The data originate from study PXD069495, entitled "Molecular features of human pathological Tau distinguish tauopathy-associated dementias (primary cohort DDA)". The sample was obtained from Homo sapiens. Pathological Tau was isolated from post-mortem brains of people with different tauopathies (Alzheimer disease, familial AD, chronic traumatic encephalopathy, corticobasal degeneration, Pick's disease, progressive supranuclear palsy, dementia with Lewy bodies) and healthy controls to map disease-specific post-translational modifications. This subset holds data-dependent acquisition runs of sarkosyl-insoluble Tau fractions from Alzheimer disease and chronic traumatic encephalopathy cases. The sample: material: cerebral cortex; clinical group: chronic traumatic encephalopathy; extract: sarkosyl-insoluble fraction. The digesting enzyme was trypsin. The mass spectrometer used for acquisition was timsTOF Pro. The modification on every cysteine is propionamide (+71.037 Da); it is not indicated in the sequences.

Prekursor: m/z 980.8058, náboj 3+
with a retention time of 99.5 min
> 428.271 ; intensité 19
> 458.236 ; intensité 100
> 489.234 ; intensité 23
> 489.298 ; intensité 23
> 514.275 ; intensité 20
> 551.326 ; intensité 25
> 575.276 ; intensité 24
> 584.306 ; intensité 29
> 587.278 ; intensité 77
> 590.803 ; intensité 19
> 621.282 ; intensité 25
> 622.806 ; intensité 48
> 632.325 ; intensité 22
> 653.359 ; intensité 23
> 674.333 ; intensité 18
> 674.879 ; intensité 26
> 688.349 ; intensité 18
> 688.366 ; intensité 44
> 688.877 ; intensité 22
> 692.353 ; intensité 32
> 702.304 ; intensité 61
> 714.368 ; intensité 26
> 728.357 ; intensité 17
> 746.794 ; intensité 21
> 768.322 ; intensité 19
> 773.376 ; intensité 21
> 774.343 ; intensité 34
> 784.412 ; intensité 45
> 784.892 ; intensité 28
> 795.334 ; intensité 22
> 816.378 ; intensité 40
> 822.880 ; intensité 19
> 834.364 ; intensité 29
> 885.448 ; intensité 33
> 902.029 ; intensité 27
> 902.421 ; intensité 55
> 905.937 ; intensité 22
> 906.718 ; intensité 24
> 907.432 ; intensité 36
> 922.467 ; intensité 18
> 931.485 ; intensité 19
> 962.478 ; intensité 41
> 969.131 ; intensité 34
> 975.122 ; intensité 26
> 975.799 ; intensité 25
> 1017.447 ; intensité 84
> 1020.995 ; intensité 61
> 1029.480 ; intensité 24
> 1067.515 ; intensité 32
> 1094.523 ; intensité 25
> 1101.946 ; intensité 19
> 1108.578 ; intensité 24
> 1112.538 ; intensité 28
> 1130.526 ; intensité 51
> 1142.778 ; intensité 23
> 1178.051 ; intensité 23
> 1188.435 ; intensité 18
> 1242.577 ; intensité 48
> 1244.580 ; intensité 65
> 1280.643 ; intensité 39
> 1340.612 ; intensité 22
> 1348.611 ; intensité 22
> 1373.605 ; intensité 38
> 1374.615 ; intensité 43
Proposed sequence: YPNKYESIIATLCENLDSLDEPDAR [90%]
PTMs: only the fixed ones
Chemical formula: C127H198N32O46S
Calculated mass: 2939.3859 Da
Precursor error: +3.3 ppm
Matched intensity: 44%
Bonds covered: 11 of 24
From protein: AP-2 complex subunit beta (AP2B1, P63010)
Location: 421-445
Stretches of unproven order: Y1-I9, A10-T11, S18-L19, P22-R25
Assignments:
* 458.24 = y(4)
* 489.23 = b(8)-H2O++
* 587.28 = y(5)
* 632.33 = b(11)-NH3++
* 688.37 = b(12)-H2O++
* 702.30 = y(6)
* 774.34 = y(13)++
* 902.42 = y(8)
* 905.94 = b(15)++
* 962.48 = b(16)++
* 975.12 = precursor-NH3+++
* 1017.45 = y(9)
* 1021.00 = y(18)-H2O++
* 1108.58 = b(9)
* 1130.53 = y(10)
* 1244.58 = y(11)
* 1280.64 = b(11)
* 1373.61 = y(12)
* 1374.62 = y(12) 13C